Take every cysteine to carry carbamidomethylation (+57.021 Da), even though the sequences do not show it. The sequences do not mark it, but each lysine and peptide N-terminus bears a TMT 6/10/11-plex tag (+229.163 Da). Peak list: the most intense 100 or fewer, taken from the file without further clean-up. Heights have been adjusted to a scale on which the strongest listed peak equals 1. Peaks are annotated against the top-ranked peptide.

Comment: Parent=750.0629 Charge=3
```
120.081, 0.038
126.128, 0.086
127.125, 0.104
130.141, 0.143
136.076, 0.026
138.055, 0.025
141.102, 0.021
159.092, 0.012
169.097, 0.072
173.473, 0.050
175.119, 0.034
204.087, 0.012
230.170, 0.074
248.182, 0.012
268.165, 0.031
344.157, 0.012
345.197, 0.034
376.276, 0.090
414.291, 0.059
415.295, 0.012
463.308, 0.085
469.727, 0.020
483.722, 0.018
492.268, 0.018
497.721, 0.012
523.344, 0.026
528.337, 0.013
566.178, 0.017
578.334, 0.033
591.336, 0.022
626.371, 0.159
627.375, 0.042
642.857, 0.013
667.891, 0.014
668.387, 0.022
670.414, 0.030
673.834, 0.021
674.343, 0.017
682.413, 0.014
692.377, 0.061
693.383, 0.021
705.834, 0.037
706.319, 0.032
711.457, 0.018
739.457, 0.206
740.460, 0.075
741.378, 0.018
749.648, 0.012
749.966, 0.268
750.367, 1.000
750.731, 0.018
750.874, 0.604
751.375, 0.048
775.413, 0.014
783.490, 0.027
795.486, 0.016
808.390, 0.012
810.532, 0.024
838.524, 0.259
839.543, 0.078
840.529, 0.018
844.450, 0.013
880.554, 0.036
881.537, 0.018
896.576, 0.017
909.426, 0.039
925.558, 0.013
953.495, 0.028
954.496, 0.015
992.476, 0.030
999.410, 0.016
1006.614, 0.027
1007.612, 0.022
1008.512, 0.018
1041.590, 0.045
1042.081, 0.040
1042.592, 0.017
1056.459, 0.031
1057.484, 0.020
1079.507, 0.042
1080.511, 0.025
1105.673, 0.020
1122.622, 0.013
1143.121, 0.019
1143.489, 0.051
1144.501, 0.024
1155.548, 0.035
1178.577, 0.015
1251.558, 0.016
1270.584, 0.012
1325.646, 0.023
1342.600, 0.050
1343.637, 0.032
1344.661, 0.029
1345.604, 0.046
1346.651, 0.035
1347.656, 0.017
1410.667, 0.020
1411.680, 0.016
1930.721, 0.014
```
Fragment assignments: 126.13 (tag reporter) | 127.13 (tag reporter) | 130.14 (tag reporter) | 141.10 (internal-PA-CO) | 169.10 (internal-PA) | 230.17 (intact tag) | 268.17 (internal-VPA) | 376.28 (y1) | 414.29 (b2) | 415.30 (b2 M+1) | 463.31 (y2) | 578.33 (y3) | 626.37 (b4) | 627.38 (b4 M+1) | 673.83 (y11-CH4SO^2) | 692.38 (y4) | 693.38 (y4 M+1) | 705.83 (y11^2) | 711.46 (a5) | 739.46 (b5) | 740.46 (b5 M+1) | 775.41 (y5-CH4SO) | 810.53 (a6) | 838.52 (b6) | 909.43 (y15-NH3^2) | 1006.61 (b8) | 1007.61 (b8 M+1) | 1056.46 (y7) | 1105.67 (b9) | 1143.49 (y8) | 1144.50 (y8 M+1) | 1346.65 (y11-CH4SO) | 1347.66 (y11-CH4SO M+1) | 1410.67 (y11) | 1411.68 (y11 M+1)
Assignment: ALPDIVPAVSGCM[Oxidation]NDSK
Chance of being right: 99%
Monoisotopic mass: 2247.1645 Da | Share of listed intensity explained: 38% | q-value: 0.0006 | Protein: Elongation factor 3 (CHLRE_04g222700v5, A8ISZ1) | Residues: 179-195 | Organism: Chlamydomonas reinhardtii | Neutral mass: 2247.167 Da

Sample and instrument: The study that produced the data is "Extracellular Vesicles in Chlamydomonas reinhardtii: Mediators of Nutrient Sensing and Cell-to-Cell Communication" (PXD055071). The origin of the sample is Chlamydomonas reinhardtii. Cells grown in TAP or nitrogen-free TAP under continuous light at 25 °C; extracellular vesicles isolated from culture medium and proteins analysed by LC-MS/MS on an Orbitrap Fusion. Conditions of this sample: material: extracellular vesicles from culture medium. Protease used: trypsin. Mass spectrometer Orbitrap Fusion, fragmentation HCD.